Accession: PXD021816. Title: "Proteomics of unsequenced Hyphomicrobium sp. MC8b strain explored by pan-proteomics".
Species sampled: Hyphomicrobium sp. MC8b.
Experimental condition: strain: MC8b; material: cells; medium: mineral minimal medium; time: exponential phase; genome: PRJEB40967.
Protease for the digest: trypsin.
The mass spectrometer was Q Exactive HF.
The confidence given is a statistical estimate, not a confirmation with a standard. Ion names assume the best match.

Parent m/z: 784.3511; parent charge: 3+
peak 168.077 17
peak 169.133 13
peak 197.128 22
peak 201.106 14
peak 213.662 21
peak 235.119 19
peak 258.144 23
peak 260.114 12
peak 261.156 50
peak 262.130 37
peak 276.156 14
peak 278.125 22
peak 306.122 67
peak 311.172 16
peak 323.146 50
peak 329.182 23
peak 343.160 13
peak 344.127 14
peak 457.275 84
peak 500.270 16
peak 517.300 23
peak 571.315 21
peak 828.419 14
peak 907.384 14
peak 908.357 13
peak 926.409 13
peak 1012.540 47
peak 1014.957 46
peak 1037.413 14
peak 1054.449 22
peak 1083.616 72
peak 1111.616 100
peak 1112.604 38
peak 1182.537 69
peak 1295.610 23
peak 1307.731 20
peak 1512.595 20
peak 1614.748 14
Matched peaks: 276.156 is y2 +EK; 517.300 is y4 +QL; 926.409 is y8; 1182.537 is y11 +GAQ; 1295.610 is y12 +I; 1614.748 is y15 +STM; 1014.957 is y19++; 323.146 is b3 +QGH; 258.144 is y2-H2O; 500.270 is y4-NH3; 168.077 is b2-H2O; 306.122 is b3-NH3; 907.384 is b9-H2O; 908.357 is b9-NH3; 344.127 is int(PMD)
Possible sequences:
- QGHPMDASTMIGAQASNDQLEK plus a sodium ion in place of a proton (+21.982 Da), site not determined (toss-up)
Neutral mass: 2350.031 Da